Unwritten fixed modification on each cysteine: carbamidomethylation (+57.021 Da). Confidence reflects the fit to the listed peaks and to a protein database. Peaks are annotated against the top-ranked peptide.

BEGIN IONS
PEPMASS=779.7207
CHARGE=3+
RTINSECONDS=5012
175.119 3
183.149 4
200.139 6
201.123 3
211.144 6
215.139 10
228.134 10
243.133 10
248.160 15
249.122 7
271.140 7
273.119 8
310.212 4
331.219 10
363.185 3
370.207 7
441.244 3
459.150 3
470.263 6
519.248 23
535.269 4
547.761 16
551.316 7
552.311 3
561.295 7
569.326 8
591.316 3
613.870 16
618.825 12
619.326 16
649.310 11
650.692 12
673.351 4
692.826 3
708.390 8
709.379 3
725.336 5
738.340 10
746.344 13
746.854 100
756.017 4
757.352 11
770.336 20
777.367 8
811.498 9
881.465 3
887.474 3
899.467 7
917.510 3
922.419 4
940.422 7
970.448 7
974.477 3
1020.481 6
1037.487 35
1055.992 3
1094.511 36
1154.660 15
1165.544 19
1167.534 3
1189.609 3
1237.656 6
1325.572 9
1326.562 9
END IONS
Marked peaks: 248.160 [y2 +TK], 363.185 [y3 +D], 535.269 [y5 +TA], 649.310 [y6 +N], 777.367 [y7 +Q], 940.422 [y8 +Y], 1037.487 [y9 +P], 519.248 [y9++], 1094.511 [y10 +G], 547.761 [y10++], 1165.544 [y11 +A], 1325.572 [y12 +C], 243.133 [b2 +EL], 470.263 [b4 +LN], 569.326 [b5 +V], 899.467 [b9], 922.419 [y8-H2O], 1020.481 [y9-NH3], 551.316 [b5-H2O], 552.311 [b5-NH3], 708.390 [b7-NH3], 881.465 [b9-H2O], 215.139 [a2], 200.139 [LN-CO internal], 201.123 [SL internal], 228.134 [LN internal], 271.140 [NVG internal], 370.207 [NVGV internal]
Peptide matches: {"ELLNVGVSSLCAGPYQNTADTK": "99%"}
PTMs: only the fixed ones; Elemental formula: C99H161N27O36S; Calculated monoisotopic mass: 2336.1318 Da; Error: +3.6 ppm; Bonds covered: 14 of 21; From protein: Protein TASOR 2 (TASOR2, Q5VWN6)

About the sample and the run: Sample organism: Homo sapiens. The sample: strain: U2OS; treatment: hydroxyurea; time: 24 h; extract: His10-SUMO-2 conjugate purification (denaturing). Peptides were produced with trypsin as the protease. For these spectra the fragmentation method was HCD.